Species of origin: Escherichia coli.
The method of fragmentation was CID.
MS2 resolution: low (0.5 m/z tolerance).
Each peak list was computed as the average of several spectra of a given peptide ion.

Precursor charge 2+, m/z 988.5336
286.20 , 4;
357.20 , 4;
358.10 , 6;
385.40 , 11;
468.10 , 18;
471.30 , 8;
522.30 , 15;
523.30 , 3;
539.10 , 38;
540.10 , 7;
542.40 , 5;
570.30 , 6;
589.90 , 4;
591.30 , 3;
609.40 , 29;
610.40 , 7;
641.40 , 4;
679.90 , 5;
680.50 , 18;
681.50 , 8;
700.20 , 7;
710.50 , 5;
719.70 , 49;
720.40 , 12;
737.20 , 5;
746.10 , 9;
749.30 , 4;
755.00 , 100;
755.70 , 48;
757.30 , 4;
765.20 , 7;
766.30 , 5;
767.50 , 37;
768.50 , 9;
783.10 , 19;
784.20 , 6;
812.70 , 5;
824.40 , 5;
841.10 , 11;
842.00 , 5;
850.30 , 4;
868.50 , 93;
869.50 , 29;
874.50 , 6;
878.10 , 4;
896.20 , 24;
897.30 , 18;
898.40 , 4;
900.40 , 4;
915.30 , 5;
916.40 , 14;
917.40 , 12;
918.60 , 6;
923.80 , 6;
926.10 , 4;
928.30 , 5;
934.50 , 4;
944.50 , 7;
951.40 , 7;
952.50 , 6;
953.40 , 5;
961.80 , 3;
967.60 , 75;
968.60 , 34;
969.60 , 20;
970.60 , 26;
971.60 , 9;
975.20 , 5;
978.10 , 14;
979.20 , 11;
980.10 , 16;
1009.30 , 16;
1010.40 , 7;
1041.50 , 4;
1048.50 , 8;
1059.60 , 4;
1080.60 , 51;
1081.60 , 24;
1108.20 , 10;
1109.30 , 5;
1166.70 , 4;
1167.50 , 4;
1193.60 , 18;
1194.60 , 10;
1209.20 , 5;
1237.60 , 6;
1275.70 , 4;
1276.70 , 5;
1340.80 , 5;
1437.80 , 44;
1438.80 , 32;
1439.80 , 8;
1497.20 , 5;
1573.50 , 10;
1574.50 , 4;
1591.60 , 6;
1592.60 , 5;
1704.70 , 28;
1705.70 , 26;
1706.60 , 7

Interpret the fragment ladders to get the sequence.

Neutral precursor mass: 1975.053 Da, from m/z 988.5336 at charge 2+.

y series (read from the C-terminus; start 19.018, water plus a proton):
y ion 385.40: +366.38 = residues left unassigned
y ion 522.30: +136.90 = H
y ion 609.40: +87.10 = S
y ion 680.50: +71.10 = A
y ion 767.50: +87.00 = S
y ion 868.50: +101.00 = T
y ion 967.60: +99.10 = V
y ion 1080.60: +113.00 = L/I
y ion 1193.60: +113.00 = L/I
y ion 1340.80: +147.20 = F
y ion 1437.80: +97.00 = P
The gap from the last y ion to the whole peptide (MH+) is 538.26, which corresponds to residues left unassigned

b ladder (N-terminus first), start = proton (1.007):
b ion 468.10: +467.09 = residues left unassigned
b ion 539.10: +71.00 = A
b ion 783.10: +244.00 = a mass that would fit D + E, or F + P, or L/I + M, or M(+15.99) + P
b ion 896.20: +113.10 = L/I
b ion 1009.30: +113.10 = L/I
b ion 1591.60: +582.30 = residues left unassigned
b ion 1704.70: +113.10 = L/I
Step from the final b ion to the whole peptide (MH+ - H2O): 253.35 = a mass that would fit P + R

Combined: {467.09}APFLLVTSASHL{253.35}. These steps give only the mass of each gap. L is written for L/I.

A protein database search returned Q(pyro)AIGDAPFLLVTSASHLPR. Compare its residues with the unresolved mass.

Q(pyro)AIGD accounts for the 467.09 gap (calc. 467.202).
PR accounts for the 253.35 gap (calc. 253.154).
Total: 1975.053 Da calculated, 1975.053 Da from the precursor.

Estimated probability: 0.99
Annotated peaks: 755.00: y14++, 868.50: y8, 967.60: y9, 1080.60: y10, 719.70: y13++, 1437.80: y13, 539.10: b6, 767.50: y7, 968.60: y9 iso1, 1438.80: y13 iso1, 609.40: y5, 869.50: y8 iso1, 1704.70: b17, 1705.70: b17 iso1, 1081.60: y10 iso1, 896.20: b9, 783.10: b8, 680.50: y6, 1193.60: y11, 468.10: b5, 1009.30: b10, 522.30: y4, 385.40: y3, 841.10: y16++, 1194.60: y11 iso1, 768.50: y7 iso1, 746.10: y14-H2O++, 681.50: y6 iso1, 610.40: y5 iso1, 1010.40: b10 iso1, 765.20: b8-H2O, 540.10: b6 iso1, 784.20: b8 iso1, 1591.60: b16, 1340.80: y12, 1592.60: b16 iso1, 749.30: y7-H2O, 850.30: y8-H2O, 523.30: y4 iso1, 591.30: y5-H2O